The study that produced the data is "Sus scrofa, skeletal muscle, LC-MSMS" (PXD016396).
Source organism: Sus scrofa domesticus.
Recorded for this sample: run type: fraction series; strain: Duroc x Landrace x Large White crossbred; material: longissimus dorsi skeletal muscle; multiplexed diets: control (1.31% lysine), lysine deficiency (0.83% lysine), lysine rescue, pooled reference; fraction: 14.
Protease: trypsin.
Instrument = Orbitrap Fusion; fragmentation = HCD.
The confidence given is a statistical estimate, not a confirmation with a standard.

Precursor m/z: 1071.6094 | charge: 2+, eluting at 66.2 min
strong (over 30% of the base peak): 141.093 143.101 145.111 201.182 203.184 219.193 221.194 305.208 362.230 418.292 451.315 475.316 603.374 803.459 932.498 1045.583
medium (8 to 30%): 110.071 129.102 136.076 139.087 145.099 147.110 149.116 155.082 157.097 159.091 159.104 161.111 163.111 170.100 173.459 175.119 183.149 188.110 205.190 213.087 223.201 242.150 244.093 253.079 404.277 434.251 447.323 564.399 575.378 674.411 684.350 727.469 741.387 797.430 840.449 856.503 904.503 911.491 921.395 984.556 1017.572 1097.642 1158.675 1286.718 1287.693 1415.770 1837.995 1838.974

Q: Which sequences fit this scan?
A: [iTRAQ8plex]-GLQAEEILQEYLK[iTRAQ8plex] 99%

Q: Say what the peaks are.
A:
mz,ion
136.076,immonium Y
242.150,internal LQ
362.230,b1
447.323,a2
451.315,y1
475.316,b2
564.399,y2
575.378,a3
603.374,b3
674.411,b4
727.469,y3
803.459,b5
856.503,y4
904.503,a6
932.498,b6
984.556,y5
1045.583,b7
1097.642,y6
1158.675,b8
1286.718,b9
1415.770,b10

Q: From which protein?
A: Guanylate binding protein 1 (GBP1, W5TZE9), residues 451 to 463.

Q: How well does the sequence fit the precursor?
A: The m/z should be 1071.6169 in theory, so the error is -7.0 ppm.

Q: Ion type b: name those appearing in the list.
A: b1, b2, b3, b4, b5, b6, b7, b8, b9 and b10.